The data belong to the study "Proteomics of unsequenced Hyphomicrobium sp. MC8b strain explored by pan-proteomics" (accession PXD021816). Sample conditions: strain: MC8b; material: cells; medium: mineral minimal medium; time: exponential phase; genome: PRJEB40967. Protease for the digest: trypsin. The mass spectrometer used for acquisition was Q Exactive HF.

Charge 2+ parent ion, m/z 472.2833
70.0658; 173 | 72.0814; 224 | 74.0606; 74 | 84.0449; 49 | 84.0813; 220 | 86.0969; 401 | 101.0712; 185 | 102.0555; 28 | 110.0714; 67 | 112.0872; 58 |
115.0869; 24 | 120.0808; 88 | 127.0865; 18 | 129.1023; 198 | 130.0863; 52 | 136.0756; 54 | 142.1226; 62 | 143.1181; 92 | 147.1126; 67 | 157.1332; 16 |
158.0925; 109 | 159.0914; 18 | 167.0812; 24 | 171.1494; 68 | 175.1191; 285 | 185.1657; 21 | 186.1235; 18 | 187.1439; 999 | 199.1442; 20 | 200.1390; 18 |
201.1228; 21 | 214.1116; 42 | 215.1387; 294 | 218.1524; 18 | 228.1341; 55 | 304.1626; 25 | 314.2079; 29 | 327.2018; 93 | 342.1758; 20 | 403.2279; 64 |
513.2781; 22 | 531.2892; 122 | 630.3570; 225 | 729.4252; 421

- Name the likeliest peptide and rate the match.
  TIVVQVER
Reliability: 0.99

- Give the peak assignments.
  175.12 [y1] | 304.16 [y2] | 403.23 [y3] | 531.29 [y4] | 630.36 [y5] | 729.43 [y6] | 215.14 [b2] | 314.21 [b3] | 158.09 [y1-NH3] | 513.28 [y4-H2O] | 74.06 [a1] | 187.14 [a2] | 171.15 [int VV-CO] | 199.14 [int VV] | 200.14 [int VQ-CO] | 228.13 [int VQ] | 327.20 [int VVQ] | 72.08 [imm(V)] | 84.04 [imm(E-H2O)] | 86.10 [imm(L/I)] | 101.07 [imm(Q)] | 102.06 [imm(E)] | 112.09 [imm(R-NH3)]

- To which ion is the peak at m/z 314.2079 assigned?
  The peak at m/z 314.2079 belongs to b3, i.e. the first 3 residues (TIV), charge 1+.

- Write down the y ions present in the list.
  y1, y2, y3, y4, y5 and y6.